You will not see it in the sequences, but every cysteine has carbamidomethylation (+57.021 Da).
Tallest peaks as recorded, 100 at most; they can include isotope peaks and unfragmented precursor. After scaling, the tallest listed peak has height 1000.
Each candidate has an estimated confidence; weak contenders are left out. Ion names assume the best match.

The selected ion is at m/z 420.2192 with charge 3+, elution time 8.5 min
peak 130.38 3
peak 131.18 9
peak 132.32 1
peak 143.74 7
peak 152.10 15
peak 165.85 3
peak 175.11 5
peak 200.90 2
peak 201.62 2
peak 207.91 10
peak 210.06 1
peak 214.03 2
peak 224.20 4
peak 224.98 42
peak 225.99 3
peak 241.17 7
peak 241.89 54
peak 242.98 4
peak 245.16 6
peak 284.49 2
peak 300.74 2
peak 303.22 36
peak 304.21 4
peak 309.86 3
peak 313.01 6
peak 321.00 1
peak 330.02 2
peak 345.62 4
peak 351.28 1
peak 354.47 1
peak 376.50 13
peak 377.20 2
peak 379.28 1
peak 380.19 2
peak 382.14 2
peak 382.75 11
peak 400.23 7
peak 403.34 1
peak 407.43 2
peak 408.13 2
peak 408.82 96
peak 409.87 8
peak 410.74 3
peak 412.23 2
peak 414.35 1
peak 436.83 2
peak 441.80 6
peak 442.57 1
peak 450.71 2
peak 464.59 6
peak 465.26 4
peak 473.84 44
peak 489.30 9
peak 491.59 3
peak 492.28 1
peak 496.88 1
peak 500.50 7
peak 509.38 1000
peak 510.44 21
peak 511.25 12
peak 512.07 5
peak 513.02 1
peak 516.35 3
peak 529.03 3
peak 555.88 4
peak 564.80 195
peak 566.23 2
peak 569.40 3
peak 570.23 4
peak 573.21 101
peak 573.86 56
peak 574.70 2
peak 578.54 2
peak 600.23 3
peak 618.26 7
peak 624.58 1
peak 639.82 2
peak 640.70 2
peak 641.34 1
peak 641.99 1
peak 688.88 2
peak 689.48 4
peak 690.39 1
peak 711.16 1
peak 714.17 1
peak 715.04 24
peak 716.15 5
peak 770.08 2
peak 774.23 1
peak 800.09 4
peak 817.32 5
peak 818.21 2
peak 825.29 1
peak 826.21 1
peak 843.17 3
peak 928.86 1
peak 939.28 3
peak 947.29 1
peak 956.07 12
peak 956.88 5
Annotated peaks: b2 at 241.89, y2 at 303.22, y7 2+ at 408.82, y8 2+ at 473.84, y9 2+ at 509.38, y10 2+ at 573.21
Top hit: LQAEQAEADKR (firm)
Calculated monoisotopic mass: 1257.6313 Da; Precursor error: +3.5 ppm; Cleavages seen: 5 of 10; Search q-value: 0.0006; Source protein: Flotillin-like protein FloA (floA, A0A2T5IAC3); Residues: 235-245

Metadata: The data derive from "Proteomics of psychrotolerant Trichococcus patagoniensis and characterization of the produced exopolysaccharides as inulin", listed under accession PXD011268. Biological source: Trichococcus patagoniensis. Cleaved with trypsin. Acquisition: CID on LTQ Orbitrap. The fragment scans are low resolution (about ±0.5 m/z).